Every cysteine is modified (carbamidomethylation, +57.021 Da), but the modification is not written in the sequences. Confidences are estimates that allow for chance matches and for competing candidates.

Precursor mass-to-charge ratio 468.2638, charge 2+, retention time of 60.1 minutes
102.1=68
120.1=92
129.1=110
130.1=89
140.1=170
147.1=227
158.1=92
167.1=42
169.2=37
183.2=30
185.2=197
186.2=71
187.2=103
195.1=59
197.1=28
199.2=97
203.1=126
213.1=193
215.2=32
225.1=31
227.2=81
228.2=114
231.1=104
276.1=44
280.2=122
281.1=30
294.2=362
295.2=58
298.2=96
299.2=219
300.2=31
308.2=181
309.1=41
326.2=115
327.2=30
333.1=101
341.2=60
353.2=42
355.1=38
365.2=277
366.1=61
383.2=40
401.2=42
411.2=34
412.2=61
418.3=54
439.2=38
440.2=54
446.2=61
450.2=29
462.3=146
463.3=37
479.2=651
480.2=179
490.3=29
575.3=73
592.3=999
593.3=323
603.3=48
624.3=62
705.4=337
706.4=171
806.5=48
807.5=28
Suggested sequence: ETILNAFK 99%
Mods: none
Elemental formula: C43H70N10O13
Mass error: +0.7 ppm
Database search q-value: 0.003
Neutral mass: 934.513 Da
Termini: one end was not made by the enzyme
Order taken from the database: none
Ions assigned: 102.1 = a1; 120.1 = immonium F; 129.1 = y1-H2O; 147.1 = y1; 203.1 = a2; 213.1 = b2-H2O; 231.1 = b2; 276.1 = y2-H2O; 294.2 = y2; 326.2 = b3-H2O; 353.2 = y6++; 365.2 = y3; 366.1 = y3 isotope; 439.2 = b4-H2O; 462.3 = y4-NH3; 463.3 = y4-NH3 isotope; 479.2 = y4; 480.2 = y4 isotope; 575.3 = y5-NH3; 592.3 = y5; 593.3 = y5 isotope; 624.3 = b6-H2O; 705.4 = y6; 706.4 = y6 isotope; 806.5 = y7; 807.5 = y7 isotope

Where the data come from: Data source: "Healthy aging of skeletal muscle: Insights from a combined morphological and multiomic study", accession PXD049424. The material is from Homo sapiens. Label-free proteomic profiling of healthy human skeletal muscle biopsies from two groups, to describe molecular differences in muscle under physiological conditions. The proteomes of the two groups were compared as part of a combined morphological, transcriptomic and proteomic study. Cryosections lysed in SDS buffer with sonication, reduced (TCEP), alkylated (IAA), S-Trap trypsin digestion; nano-LC C18 120 min gradient, DIA acquisition on Orbitrap with iRT standards; MaxQuant library-based LFQ. Sample details: material: skeletal muscle biopsy; clinical group: healthy (no neuromuscular disorder); extract: whole tissue protein lysate, tryptic digest. Proteins were subjected to digestion with trypsin. The instrument in this experiment was Orbitrap Fusion Lumos; ions were fragmented by HCD. Low-resolution MS/MS; allow 0.5 m/z on fragment masses.